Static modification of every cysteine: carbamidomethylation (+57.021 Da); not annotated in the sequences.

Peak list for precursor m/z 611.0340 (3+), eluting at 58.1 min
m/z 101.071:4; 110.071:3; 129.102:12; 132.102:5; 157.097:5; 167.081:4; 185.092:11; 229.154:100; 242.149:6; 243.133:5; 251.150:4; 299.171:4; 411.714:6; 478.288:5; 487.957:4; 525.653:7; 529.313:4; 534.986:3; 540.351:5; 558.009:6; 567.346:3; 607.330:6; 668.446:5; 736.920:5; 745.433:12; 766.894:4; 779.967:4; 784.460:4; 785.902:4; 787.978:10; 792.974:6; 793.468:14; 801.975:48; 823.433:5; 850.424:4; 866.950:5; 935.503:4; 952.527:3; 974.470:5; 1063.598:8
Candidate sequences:
* ARIHETNLKKQGLLPL | 0.99
Modifications: none; Chemical formula: C82H143N25O22; Monoisotopic mass: 1830.0840 Da; Mass error: -2.1 ppm; Matched intensity: 65%; Backbone bonds with an ion: 8 of 15; Species: Homo sapiens; Observed mass: 1830.080 Da; Stretches of unproven order: A1-H4, T6-N7, K10-L13
Assigned peaks:
m/z 101.071:4 <Q immonium>; 110.071:3 <H immonium>; 129.102:12 <?>; 132.102:5 <y1>; 157.097:5 <?>; 167.081:4 <?>; 185.092:11 <?>; 229.154:100 <y2>; 242.149:6 <?>; 243.133:5 <?>; 251.150:4 <int. IH>; 299.171:4 <int. QGL>; 411.714:6 <b7^2>; 478.288:5 <b4>; 487.957:4 <?>; 525.653:7 <?>; 529.313:4 <?>; 534.986:3 <?>; 540.351:5 <?>; 558.009:6 <?>; 567.346:3 <?>; 607.330:6 <b5>; 668.446:5 <?>; 736.920:5 <b13-NH3^2>; 745.433:12 <b13^2>; 766.894:4 <?>; 779.967:4 <?>; 784.460:4 <?>; 785.902:4 <?>; 787.978:10 <?>; 792.974:6 <b14-H2O^2>; 793.468:14 <b14-NH3^2>; 801.975:48 <b14^2>; 823.433:5 <?>; 850.424:4 <?>; 866.950:5 <?>; 935.503:4 <b8>; 952.527:3 <?>; 974.470:5 <?>; 1063.598:8 <b9>

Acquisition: In terms of species, the sample is from Homo sapiens. Conditions of this sample: material: prefrontal cortex, sarkosyl-insoluble filament extract; clinical group: FTLD-TDP type C; extract: sarkosyl-insoluble, chymotrypsin digest; fraction: 3. Cleavage enzyme: chymotrypsin. Fragmentation: HCD; instrument: Q Exactive Plus.